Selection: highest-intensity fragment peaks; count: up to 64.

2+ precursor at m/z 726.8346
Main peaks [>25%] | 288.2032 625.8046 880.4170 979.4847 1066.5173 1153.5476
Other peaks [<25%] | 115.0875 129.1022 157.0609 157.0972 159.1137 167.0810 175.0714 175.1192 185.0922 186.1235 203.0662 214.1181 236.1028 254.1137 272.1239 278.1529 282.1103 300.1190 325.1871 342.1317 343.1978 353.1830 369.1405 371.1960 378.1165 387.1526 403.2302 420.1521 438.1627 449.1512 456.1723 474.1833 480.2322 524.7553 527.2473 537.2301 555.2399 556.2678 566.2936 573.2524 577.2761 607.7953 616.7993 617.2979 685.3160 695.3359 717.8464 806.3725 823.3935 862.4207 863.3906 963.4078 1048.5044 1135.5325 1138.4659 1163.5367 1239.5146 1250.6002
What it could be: {"SDPSSVGQEYDLR": 0.99}
PTMs: none | Elemental formula: C60H93N17O25 | Matched intensity: 81% | Source protein: TonB-dependent receptor plug (Celly_0153, F0RGG3) | Order not shown by the fragments: S1-D2
Fragment annotation: y1 +R (175.12), y2 +L (288.20), y3 +D (403.23), y4 +Y (566.29), y5 +E (695.34), y6 +Q (823.39), y7 +G (880.42), y8 +V (979.48), y9 +S (1066.52), y10 +S (1153.55), y10++ (577.28), y11 +P (1250.60), y11++ (625.80), b2 +SD (203.07), b3 +P (300.12), b4 +S (387.15), b5 +S (474.18), b6 +V (573.25), y6-NH3 (806.37), y7-NH3 (863.39), y9-H2O (1048.50), y9-H2O++ (524.76), y10-H2O (1135.53), y11-H2O++ (616.80), b3-H2O (282.11), b4-H2O (369.14), b5-H2O (456.17), b6-H2O (555.24), a2 (175.07), a3 (272.12), int VG-CO (129.10), int VG (157.10), int PS-H2O (167.08), int PS (185.09), y11-H2O++ M+1 (617.30)

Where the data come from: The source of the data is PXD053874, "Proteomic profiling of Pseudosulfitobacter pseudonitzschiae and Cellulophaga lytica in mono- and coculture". Organisms in this study: Cellulophaga lytica and Pseudosulfitobacter pseudonitzschiae. The sample: material: cells from agar colonies; medium: RMAR agar (1.2% agar). Enzyme: trypsin. Fragmentation: HCD; instrument: Orbitrap Exploris 480.